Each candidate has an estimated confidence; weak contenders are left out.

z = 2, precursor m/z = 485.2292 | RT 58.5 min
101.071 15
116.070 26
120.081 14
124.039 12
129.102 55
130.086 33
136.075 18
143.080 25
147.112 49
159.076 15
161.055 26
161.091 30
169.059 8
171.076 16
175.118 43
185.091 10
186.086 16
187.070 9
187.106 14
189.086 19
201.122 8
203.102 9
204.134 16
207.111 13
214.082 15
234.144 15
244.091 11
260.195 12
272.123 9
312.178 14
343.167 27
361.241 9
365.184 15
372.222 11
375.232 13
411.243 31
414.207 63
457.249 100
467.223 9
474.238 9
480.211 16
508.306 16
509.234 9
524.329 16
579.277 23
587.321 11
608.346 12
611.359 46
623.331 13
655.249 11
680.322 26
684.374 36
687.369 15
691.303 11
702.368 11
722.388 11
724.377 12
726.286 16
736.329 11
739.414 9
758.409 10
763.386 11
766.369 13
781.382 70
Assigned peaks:
mz,ion
147.112,y1
234.144,y2
365.184,y3
480.211,y4
579.277,y5
680.322,y6
781.382,y7
189.086,b2
129.102,y1-H2O
130.086,y1-NH3
171.076,b2-H2O
272.123,b3-H2O
161.091,a2
Hits: {"STTTVDMSK": 0.99}
Mods: none
Chemical formula: C38H68N10O17S
Intensity explained: 29%
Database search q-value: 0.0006
Neutral mass: 968.444 Da
Order not shown by the fragments: S1-T2

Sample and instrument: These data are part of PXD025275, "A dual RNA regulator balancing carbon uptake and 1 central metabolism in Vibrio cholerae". The sample is from Vibrio cholerae O1 biovar El Tor str. N16961. Protease used: trypsin. Data were collected with HCD fragmentation on Q Exactive Plus.